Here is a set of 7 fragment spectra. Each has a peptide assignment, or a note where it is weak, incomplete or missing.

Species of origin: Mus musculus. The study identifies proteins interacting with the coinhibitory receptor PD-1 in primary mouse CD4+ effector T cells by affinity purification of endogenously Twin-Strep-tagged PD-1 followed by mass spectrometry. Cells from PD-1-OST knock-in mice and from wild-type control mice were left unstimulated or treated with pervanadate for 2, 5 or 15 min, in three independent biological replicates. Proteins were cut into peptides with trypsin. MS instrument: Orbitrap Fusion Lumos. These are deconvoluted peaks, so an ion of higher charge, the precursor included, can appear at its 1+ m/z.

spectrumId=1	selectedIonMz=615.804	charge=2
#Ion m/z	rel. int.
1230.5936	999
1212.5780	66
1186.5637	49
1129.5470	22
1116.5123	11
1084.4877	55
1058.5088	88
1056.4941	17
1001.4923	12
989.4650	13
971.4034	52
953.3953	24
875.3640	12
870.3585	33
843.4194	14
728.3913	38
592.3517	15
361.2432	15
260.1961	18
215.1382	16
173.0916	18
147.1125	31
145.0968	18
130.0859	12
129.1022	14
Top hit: TAAENDFVTLK, carrying a sodium ion in place of a proton (+21.982 Da) at an undetermined site - 0.90
Source protein: Keratin, type II cytoskeletal 2 epidermal (KRT2, P35908)
Protein's organism: Homo sapiens
Peak identities: {"129.1022": "y1-H2O", "130.0859": "y1-NH3", "145.0968": "a2", "147.1125": "y1", "173.0916": "b2", "260.1961": "y2", "361.2432": "y3", "870.3585": "b8", "953.3953": "b9-H2O", "971.4034": "b9", "1056.4941": "a10", "1058.5088": "y9", "1084.4877": "b10", "1129.5470": "y10", "1230.5936": "parent"}

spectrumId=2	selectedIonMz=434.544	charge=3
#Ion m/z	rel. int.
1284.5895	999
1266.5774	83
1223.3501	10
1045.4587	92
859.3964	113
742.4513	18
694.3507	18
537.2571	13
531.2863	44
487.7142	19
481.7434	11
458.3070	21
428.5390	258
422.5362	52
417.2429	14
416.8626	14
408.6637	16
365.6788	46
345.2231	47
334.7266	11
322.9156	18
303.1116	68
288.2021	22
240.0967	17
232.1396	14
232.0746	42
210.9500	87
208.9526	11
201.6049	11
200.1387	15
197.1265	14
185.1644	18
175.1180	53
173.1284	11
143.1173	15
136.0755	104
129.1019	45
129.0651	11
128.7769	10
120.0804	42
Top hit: QKADEAYLIGR, carrying a calcium ion in place of two protons (+37.947 Da) at an undetermined site - 0.90
Peak identities: {"120.0804": "b2-H2O^2", "136.0755": "Y immonium", "175.1180": "y1", "232.1396": "y2", "345.2231": "y3", "428.5390": "parent-H2O^3", "458.3070": "y4", "487.7142": "y8^2", "859.3964": "y7", "1045.4587": "y9"}

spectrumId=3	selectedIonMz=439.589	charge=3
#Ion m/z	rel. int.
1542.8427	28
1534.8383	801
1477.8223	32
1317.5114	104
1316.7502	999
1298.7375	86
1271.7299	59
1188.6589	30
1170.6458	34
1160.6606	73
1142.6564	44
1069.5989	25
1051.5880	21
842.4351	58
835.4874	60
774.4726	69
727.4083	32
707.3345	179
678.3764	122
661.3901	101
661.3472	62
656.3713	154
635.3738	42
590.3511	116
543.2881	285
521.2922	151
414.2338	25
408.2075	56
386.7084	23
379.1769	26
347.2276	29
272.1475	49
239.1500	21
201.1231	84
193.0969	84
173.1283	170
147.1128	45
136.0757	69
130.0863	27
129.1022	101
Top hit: VRTE[+57.0215]LADKVTK - 0.65; or [+57.0215]-VRTELADKVTK - 0.20
Peak identities for the first candidate: {"129.1022": "y1-H2O", "130.0863": "y1-NH3", "147.1128": "y1", "239.1500": "b2-NH3", "272.1475": "b4^2", "347.2276": "y3", "414.2338": "internal-ADKV", "543.2881": "b4", "590.3511": "y5", "656.3713": "b5", "661.3901": "y6", "727.4083": "b6", "774.4726": "y7", "842.4351": "b7", "1051.5880": "b9-H2O", "1069.5989": "b9", "1142.6564": "a10", "1170.6458": "b10", "1316.7502": "parent"}

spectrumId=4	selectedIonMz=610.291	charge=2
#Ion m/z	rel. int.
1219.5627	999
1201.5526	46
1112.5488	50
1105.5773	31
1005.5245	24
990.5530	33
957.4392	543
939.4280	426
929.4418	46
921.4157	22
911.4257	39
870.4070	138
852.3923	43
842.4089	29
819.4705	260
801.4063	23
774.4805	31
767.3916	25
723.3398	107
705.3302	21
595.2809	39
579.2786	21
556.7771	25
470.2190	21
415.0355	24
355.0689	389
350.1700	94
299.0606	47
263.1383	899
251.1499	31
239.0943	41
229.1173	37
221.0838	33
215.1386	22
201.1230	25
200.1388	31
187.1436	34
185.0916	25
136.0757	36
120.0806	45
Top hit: LHTQDQFSPF - 0.99
Modified residues: none
Source protein: Methylcrotonoyl-CoA carboxylase subunit alpha, mitochondrial (Mccc1, Q99MR8)
Protein's organism: Mus musculus
Peptide ends: one end was not made by the enzyme
Peak identities: {"120.0806": "F immonium", "185.0916": "internal-SP", "251.1499": "b2", "263.1383": "y2", "350.1700": "y3", "470.2190": "b8-H2O^2", "595.2809": "b5", "705.3302": "b6-H2O", "723.3398": "b6", "842.4089": "a7", "852.3923": "b7-H2O", "870.4070": "b7", "929.4418": "a8", "939.4280": "b8-H2O", "957.4392": "b8", "1219.5627": "parent"}

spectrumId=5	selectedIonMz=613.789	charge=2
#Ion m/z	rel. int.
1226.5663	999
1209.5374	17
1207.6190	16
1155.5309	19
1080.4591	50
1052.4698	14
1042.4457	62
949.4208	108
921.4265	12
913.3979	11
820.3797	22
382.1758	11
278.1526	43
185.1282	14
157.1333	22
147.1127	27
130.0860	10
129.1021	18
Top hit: ALEQQVEEMK, carrying a sodium ion in place of a proton (+21.982 Da) at an undetermined site - 0.90
Source protein: Myosin-9 (Myh9, Q8VDD5)
Protein's organism: Mus musculus
Peak identities: {"129.1021": "y1-H2O", "130.0860": "y1-NH3", "147.1127": "y1", "157.1333": "a2", "185.1282": "b2", "278.1526": "y2", "820.3797": "b7", "913.3979": "y7", "921.4265": "a8", "949.4208": "b8", "1042.4457": "y8", "1052.4698": "a9", "1080.4591": "b9", "1155.5309": "y9", "1226.5663": "parent"}

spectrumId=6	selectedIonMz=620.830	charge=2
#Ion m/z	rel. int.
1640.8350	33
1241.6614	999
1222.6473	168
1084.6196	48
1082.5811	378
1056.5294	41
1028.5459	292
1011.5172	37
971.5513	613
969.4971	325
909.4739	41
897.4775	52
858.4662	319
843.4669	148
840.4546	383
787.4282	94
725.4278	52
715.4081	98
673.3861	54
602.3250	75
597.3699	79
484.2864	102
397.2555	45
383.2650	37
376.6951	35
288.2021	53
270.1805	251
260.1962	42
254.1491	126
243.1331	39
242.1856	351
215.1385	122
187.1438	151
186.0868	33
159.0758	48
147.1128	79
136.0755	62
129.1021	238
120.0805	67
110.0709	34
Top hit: GTLEDQLSHLK - 0.99
Modified residues: none
Source protein: Alpha-actinin-4 (Actn4, P57780)
Protein's organism: Mus musculus
Peptide ends: one end was not made by the enzyme
Peak identities: {"110.0709": "H immonium", "129.1021": "y1-H2O", "147.1128": "y1", "159.0758": "b2", "242.1856": "y2-H2O", "254.1491": "b3-H2O", "260.1962": "y2", "397.2555": "y3", "484.2864": "y4", "597.3699": "y5", "725.4278": "y6", "840.4546": "y7", "969.4971": "y8", "1082.5811": "y9"}

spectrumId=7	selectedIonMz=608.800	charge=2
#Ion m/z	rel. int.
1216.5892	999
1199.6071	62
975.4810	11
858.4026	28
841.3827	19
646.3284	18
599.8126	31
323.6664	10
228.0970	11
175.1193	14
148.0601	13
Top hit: [+57.0215]-STLPDADRER - 0.40
Peak identities: {"175.1193": "y1", "228.0970": "b2-H2O", "323.6664": "y5^2", "646.3284": "y5", "841.3827": "y7-NH3", "858.4026": "y7", "1216.5892": "parent"}